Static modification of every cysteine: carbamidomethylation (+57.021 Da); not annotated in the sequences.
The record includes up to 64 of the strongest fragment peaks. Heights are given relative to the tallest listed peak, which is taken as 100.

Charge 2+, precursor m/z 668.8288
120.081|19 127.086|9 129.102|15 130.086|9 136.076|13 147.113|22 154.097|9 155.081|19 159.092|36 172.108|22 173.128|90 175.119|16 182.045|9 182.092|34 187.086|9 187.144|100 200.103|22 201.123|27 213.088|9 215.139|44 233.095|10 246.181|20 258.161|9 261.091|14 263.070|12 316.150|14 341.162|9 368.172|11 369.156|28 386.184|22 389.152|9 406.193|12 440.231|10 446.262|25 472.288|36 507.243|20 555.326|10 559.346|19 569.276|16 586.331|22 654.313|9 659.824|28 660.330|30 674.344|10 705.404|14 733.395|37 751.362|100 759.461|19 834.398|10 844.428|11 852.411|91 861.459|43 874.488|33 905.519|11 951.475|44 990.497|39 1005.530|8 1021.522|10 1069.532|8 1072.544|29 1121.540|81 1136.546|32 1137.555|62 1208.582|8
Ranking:
1. QAWVTPFTSGDK (99%)
Mods: none
Elemental formula: C61H89N15O19
Precursor error: -2.1 ppm
Share of listed intensity explained: 48%
Measured neutral mass: 1335.643 Da
Annotation:
imm. F 120.081
y1-18 129.102
y1-17 130.086
y1 147.113
imm. W 159.092
a2 172.108
internal VT-28 173.128
b2-18 182.092
b2 200.103
internal VT 201.123
b3-18 368.172
b3-17 369.156
b3 386.184
y4 406.193
y5 507.243
y10^2+ 569.276
y6 654.313
precursor-18^2+ 659.824
precursor-18^2+ M+1 660.330
y7 751.362
y8-18 834.398
y8 852.411
y9 951.475
y10 1137.555
y11 1208.582
Looks chimeric with: TIMEQFNPSLR, charge 2, m/z 668.34; its peaks: y1 175.119, b2 215.139, y4 472.288, y5 586.331, y6 733.395, y7 861.459, y8 990.497, y9 1121.540

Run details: Sample source (organism): Homo sapiens. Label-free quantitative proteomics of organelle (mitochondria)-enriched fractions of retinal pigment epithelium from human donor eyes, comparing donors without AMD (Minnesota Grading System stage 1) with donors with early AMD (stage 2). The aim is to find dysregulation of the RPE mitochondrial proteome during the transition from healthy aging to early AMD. The sample: material: retinal pigment epithelium, organelle-enriched fraction; clinical group: no AMD (Minnesota Grading System stage 1). Cleavage enzyme: trypsin. Which instrument? Orbitrap Fusion Lumos.